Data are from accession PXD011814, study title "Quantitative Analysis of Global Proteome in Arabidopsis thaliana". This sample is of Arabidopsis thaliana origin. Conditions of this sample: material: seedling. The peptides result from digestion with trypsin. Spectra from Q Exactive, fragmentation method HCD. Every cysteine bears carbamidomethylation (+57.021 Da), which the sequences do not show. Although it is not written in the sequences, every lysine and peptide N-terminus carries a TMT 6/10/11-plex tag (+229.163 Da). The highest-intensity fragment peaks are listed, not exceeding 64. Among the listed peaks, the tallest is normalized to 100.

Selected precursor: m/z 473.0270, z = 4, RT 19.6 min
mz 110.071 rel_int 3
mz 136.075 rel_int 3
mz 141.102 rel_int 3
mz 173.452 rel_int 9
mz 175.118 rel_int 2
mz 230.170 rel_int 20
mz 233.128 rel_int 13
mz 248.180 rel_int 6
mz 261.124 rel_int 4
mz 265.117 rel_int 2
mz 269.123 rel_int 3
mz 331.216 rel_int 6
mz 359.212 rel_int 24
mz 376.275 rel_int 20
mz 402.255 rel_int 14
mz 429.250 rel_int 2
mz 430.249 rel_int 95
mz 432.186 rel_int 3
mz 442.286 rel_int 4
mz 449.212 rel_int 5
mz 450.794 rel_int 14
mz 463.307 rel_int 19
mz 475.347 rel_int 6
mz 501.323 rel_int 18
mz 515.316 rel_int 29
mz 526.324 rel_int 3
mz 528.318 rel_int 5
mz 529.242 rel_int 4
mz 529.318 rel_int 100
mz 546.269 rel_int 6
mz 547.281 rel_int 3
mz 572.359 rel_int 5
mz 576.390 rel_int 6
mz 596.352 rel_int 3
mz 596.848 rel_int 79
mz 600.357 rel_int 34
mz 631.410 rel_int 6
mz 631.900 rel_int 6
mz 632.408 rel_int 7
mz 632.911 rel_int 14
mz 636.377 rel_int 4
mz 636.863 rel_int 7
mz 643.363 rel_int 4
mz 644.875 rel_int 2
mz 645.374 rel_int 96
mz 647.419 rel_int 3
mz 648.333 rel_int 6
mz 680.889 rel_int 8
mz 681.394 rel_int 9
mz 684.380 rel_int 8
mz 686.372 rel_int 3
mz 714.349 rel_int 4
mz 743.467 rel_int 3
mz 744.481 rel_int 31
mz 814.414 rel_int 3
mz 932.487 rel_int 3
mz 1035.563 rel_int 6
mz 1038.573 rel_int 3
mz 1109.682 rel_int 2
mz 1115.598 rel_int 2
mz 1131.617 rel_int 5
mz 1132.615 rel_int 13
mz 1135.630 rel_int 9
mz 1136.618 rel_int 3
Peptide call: EAVAPYERPALSK
Reliability: firm, 99%
Close rivals: none
Modifications: only the fixed ones
Formula: C80[13C]8H143N19[15N]2O24
Calculated mass: 1888.0824 Da
Precursor mass error: -1.8 ppm
Matched intensity: 79%
Cleavages seen: 11 of 12
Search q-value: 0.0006
Order not shown by the fragments: P9-A10
Annotated peaks: 136.075 = imm. Y, 230.170 = tag ion, 233.128 = int PY-CO, 261.124 = int PY, 331.216 = a1, 359.212 = b1, 376.275 = y1, 402.255 = a2, 430.249 = b2, 442.286 = y6-NH3(2+), 449.212 = int YER, 450.794 = y6(2+), 463.307 = y2, 501.323 = a3, 515.316 = y7(2+), 529.318 = b3, 546.269 = int PYER, 572.359 = a4, 576.390 = y3, 596.848 = y8(2+), 600.357 = b4, 636.863 = y9-NH3(2+), 645.374 = y9(2+), 680.889 = y10(2+), 681.394 = y10(2+)+i, 744.481 = y5